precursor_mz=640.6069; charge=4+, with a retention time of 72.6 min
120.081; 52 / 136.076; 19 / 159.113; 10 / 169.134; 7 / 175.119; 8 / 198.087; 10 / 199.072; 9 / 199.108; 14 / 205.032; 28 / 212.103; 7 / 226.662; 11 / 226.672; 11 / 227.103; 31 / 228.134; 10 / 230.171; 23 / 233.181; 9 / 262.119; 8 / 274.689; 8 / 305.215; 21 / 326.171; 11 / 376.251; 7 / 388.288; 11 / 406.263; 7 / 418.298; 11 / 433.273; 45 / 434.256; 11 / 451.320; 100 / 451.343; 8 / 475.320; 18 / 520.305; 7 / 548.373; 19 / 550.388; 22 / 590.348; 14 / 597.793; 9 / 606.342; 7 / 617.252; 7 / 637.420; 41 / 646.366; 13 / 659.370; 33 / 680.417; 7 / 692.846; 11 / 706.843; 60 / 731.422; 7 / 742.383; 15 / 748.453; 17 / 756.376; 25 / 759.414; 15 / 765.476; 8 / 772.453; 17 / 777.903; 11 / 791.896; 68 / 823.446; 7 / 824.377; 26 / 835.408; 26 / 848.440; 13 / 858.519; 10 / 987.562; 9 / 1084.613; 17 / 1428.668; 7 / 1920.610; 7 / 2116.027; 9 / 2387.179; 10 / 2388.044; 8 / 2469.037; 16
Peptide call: (+304.21)-EMSGDVRDAFVAIVQSVK(+304.21)
Probability correct: 0.99
Not ruled out: none found
Modified residues: a TMTpro tag on the N-terminus and a TMTpro tag on K18
Calculated mass: 2558.4024 Da
Precursor error: -1.5 ppm
Intensity explained: 44%
Bonds covered: 11 of 17
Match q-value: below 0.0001
Protein's organism: Homo sapiens
Order not fixed by the main ion series: M2-D5, V6-D8, A9-F10
Ions assigned: immonium F (120.081), internal VQ (228.134), intact tag (305.215), a1 (406.263), b1 (434.256), y1 (451.320), y2 (550.388), b8 2+ (597.793), y3 (637.420), b10 2+ (706.843), y4-NH3 (748.453), b11 2+ (756.376), y4 (765.476), b12 2+ (791.896), b5 (824.377), b13 2+ (848.440)

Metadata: Sample: Homo sapiens. Sample conditions: strain: LNCaP; material: nuclear lysate. Cleavage enzyme: trypsin. Fragmentation by HCD; spectra measured on Orbitrap Exploris 480.